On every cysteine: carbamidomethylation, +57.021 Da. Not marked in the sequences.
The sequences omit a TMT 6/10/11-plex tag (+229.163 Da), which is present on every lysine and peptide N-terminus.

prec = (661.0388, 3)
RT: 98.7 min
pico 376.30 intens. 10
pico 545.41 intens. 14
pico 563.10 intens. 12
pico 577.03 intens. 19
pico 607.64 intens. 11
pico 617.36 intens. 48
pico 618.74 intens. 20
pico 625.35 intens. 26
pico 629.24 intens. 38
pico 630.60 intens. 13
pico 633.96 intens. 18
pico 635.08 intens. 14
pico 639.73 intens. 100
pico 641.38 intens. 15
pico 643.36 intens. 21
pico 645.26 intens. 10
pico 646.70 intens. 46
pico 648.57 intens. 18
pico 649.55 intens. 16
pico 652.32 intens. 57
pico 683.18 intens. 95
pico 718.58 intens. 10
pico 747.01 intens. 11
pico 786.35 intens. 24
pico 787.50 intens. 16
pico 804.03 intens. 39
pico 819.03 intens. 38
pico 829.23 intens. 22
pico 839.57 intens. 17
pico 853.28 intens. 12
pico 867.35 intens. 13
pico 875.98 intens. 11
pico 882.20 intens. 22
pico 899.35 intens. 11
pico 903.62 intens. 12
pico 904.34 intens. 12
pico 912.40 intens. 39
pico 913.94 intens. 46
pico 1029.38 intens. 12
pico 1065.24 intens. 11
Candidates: {"DLSIQLPRPDQNVTR": "99%"}
Molecular formula: C82[13C]4H146N25[15N]O27
Calculated mass: 1980.0955 Da
Share of listed intensity explained: 36%
Bonds covered: 10 of 14
From protein: Band 4.1-like protein 4A (EPB41L4A, Q9HCS5)
Position in protein: 332-346
Measured neutral mass: 1980.095 Da
Order taken from the database: L2-S3, I4-Q5, P7-R8, V13-T14
Fragment ions: b3 545.41 | b8(2+) 577.03 | y5 617.36 | b9(2+) 625.35 | b10(2+) 683.18 | b11(2+) 747.01 | b5 786.35 | b12(2+) 804.03 | y14(2+) 819.03 | y7 829.23 | b6 899.35 | b14(2+) 904.34

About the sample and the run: Sample species: Homo sapiens. Experimental condition: run type: fraction series; material: hiPSC-derived pancreatic endocrine cells and adult pancreatic islets (mixed in TMT pool); extract: basic pH reversed-phase peptide fraction. The sample was digested using trypsin. MS2 spectra: CID, acquired on Orbitrap Fusion. Low-resolution MS/MS; allow 0.5 m/z on fragment masses.